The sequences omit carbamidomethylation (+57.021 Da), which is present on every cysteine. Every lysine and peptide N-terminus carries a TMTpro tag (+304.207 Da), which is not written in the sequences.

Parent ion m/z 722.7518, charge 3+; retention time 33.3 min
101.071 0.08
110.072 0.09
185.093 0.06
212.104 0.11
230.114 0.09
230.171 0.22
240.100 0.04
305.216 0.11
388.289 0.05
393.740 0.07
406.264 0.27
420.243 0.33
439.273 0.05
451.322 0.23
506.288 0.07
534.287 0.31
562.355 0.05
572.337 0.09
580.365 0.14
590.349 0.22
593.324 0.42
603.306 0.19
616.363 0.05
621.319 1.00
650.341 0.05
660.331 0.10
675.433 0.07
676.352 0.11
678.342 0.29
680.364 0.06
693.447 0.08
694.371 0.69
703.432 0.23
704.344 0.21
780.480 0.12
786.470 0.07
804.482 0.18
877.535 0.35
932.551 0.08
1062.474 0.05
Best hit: TPSLTQQTQPSLEK
Probability correct: 0.99
Error: +6.8 ppm
Protein's organism: Mus musculus
Residues the ladder does not order: P2-S3, Q6-Q9
What each peak is:
imm. Q 101.07
intact tag 305.22
b1 406.26
y5^2 439.27
y1 451.32
a3 562.36
b3-18 572.34
y2 580.37
b3 590.35
y3-18 675.43
y3 693.45
b4 703.43
y4 780.48
b5-18 786.47
b5 804.48
y5 877.54

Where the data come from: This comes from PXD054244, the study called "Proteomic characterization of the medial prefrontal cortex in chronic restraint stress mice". Organism of origin: Mus musculus. Peptides were generated by digestion with trypsin. Run on Orbitrap Fusion Lumos.